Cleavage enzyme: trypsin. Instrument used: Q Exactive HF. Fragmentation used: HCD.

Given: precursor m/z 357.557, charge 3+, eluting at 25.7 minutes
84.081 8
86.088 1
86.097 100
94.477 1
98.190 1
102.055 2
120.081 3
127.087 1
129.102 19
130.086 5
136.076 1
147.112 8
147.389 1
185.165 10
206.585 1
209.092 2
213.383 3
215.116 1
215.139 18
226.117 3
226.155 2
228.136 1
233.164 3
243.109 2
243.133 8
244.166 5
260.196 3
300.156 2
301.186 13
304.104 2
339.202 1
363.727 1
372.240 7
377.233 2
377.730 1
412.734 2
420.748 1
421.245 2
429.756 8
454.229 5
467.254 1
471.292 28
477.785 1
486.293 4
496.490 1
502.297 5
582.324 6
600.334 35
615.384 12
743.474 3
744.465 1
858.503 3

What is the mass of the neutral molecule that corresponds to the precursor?
Using (m/z − 1.00728) × 3, the mass is 1069.649 Da.

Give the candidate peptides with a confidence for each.
1. VIDKLNQIK [0.99]

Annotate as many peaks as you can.
y1 147.112
y2 260.196
y4 502.297
y5 615.384
y6 743.474
y6++ 372.240
y7 858.503
y7++ 429.756
y8++ 486.293
y1-H2O 129.102
y1-NH3 130.086
y6-NH3++ 363.727
y7-H2O++ 420.748
y7-NH3++ 421.245
y8-NH3++ 477.785
a2 185.165
int. NQ 243.109
imm. K-NH3 84.081
imm. L/I 86.097

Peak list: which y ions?
y1, y2, y4, y5, y6, y7 and y8.

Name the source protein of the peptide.
Periplasmic chaperone for outer membrane proteins SurA (SAMN05192540_2335, A0A1H4PPJ7, Maribacter dokdonensis), residues 236 to 244.

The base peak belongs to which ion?
Ion imm. L/I is the peak at m/z 86.097: the immonium ion of leucine or isoleucine.